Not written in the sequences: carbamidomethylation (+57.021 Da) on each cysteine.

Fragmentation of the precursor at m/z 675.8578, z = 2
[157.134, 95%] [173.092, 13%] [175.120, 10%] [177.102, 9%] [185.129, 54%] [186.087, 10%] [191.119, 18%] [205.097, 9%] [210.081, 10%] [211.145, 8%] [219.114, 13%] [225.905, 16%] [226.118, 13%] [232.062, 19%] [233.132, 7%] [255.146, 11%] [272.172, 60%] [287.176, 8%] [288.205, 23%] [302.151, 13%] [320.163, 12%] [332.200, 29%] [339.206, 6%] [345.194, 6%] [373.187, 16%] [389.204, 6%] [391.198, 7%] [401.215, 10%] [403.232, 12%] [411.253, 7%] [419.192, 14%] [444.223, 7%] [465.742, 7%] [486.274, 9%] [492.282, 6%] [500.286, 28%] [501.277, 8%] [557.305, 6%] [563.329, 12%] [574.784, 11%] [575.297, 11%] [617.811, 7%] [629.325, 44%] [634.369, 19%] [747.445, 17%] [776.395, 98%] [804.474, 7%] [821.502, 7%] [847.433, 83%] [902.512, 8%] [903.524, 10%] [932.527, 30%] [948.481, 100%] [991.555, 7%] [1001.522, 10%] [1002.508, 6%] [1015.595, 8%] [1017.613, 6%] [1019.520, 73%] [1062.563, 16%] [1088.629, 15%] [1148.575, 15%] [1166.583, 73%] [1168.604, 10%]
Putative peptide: AIFATAFEVEPR 0.99
Mods: none
Calculated mass: 1349.6980 Da
Precursor error: +2.3 ppm
Explained intensity: 68%
Bonds covered: 10 of 11
Annotation:
[157.134, 95%][a2] [173.092, 13%][internal-AT] [175.120, 10%][y1] [177.102, 9%][none] [185.129, 54%][b2] [186.087, 10%][none] [191.119, 18%][internal-FA-28] [205.097, 9%][none] [210.081, 10%][none] [211.145, 8%][none] [219.114, 13%][internal-FA] [225.905, 16%][none] [226.118, 13%][none] [232.062, 19%][none] [233.132, 7%][none] [255.146, 11%][y2-17] [272.172, 60%][y2] [287.176, 8%][none] [288.205, 23%][none] [302.151, 13%][internal-FAT-18] [320.163, 12%][internal-FAT] [332.200, 29%][b3] [339.206, 6%][none] [345.194, 6%][none] [373.187, 16%][none] [389.204, 6%][none] [391.198, 7%][internal-FATA] [401.215, 10%][y3] [403.232, 12%][b4] [411.253, 7%][none] [419.192, 14%][none] [444.223, 7%][none] [465.742, 7%][y8-18^2] [486.274, 9%][b5-18] [492.282, 6%][none] [500.286, 28%][y4] [501.277, 8%][none] [557.305, 6%][b6-18] [563.329, 12%][none] [574.784, 11%][y10-18^2] [575.297, 11%][none] [617.811, 7%][none] [629.325, 44%][y5] [634.369, 19%][none] [747.445, 17%][none] [776.395, 98%][y6] [804.474, 7%][none] [821.502, 7%][none] [847.433, 83%][y7] [902.512, 8%][none] [903.524, 10%][none] [932.527, 30%][none] [948.481, 100%][y8] [991.555, 7%][none] [1001.522, 10%][none] [1002.508, 6%][none] [1015.595, 8%][none] [1017.613, 6%][none] [1019.520, 73%][y9] [1062.563, 16%][none] [1088.629, 15%][none] [1148.575, 15%][y10-18] [1166.583, 73%][y10] [1168.604, 10%][none]

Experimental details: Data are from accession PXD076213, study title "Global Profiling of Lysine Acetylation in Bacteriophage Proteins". Digestion was done with trypsin. Spectra were recorded on Q Exactive HF using HCD fragmentation.